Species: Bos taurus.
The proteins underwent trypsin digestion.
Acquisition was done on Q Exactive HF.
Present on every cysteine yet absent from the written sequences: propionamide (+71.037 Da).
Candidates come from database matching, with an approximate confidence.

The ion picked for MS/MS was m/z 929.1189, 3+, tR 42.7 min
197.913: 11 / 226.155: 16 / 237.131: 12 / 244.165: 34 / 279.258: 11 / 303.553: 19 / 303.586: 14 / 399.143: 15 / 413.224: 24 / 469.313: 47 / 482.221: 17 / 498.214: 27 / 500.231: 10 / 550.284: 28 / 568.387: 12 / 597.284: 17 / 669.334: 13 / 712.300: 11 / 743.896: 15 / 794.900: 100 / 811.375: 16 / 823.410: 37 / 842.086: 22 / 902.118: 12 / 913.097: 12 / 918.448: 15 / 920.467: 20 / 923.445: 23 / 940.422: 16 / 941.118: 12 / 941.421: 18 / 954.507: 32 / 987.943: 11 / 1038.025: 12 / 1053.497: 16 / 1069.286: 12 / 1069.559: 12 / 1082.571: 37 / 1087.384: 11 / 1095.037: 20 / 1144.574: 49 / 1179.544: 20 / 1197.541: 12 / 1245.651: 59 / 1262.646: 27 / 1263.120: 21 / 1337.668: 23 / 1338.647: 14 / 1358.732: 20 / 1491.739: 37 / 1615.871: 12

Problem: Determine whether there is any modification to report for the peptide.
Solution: Yes, record oxidation on M2.

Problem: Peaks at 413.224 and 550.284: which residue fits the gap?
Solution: The peaks are 137.060 apart, matching histidine (H) with residue mass 137.059.

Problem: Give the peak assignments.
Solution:
- b3, 399.143
- y3, 413.224
- b4, 498.214
- y4, 550.284
- b5, 597.284
- y12++, 669.334
- b6, 712.300
- y15++, 794.900
- b7, 811.375
- y16++, 823.410
- precursor-NH3+++, 923.445
- b8, 940.422
- b8 M+1, 941.421
- b9, 1053.497
- y21++, 1095.037
- y22++, 1144.574
- b11-H2O, 1179.544
- b11, 1197.541
- y24++, 1262.646
- y12, 1337.668
- y14, 1491.739

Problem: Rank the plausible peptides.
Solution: {"NM(+15.99)HVVDVELSGPPGPTGQSFAVHTHR": "very strong"}

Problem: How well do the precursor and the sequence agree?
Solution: From the calculated m/z, 929.1207, an error of -1.9 ppm follows.

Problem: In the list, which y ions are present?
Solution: y3, y4, y12, y14, y15, y16, y21, y22 and y24.